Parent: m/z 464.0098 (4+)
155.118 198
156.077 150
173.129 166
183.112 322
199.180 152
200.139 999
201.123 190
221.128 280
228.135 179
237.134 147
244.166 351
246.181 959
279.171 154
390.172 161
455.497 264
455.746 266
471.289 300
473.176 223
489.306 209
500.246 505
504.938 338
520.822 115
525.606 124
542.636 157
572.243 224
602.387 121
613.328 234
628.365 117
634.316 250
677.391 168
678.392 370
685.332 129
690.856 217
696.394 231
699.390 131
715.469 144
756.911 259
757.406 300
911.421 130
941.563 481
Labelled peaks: 200.139 a2; 228.135 b2; 237.134 int(HV); 246.181 y2; 471.289 y8++; 473.176 int(DGYH); 489.306 y4; 504.938 y13+++; 520.822 y9++; 542.636 y14+++; 602.387 y5; 696.394 int(PELIKD); 699.390 y12++; 715.469 y6; 756.911 y13++; 757.406 y13++ isotope; 941.563 y8
ID: NLLDGYHVPELIKDVK 0.99
Chemical formula: C85H137N21O25
Theoretical neutral mass: 1852.0094 Da
Mass error: +0.3 ppm
Matched intensity: 51%
Cleavages seen: 9 of 15
Precursor neutral mass: 1852.010 Da

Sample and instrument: The material is from Cricetulus griseus. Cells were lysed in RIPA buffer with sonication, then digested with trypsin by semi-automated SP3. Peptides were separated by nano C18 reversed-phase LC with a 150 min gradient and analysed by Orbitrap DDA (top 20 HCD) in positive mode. Sample conditions: strain: CHO-K1 (monoclonal antibody producing); material: cells; medium: SFM-II; treatment: 37 °C (no shift). The digest was prepared with trypsin. Instrument: Orbitrap Eclipse, HCD.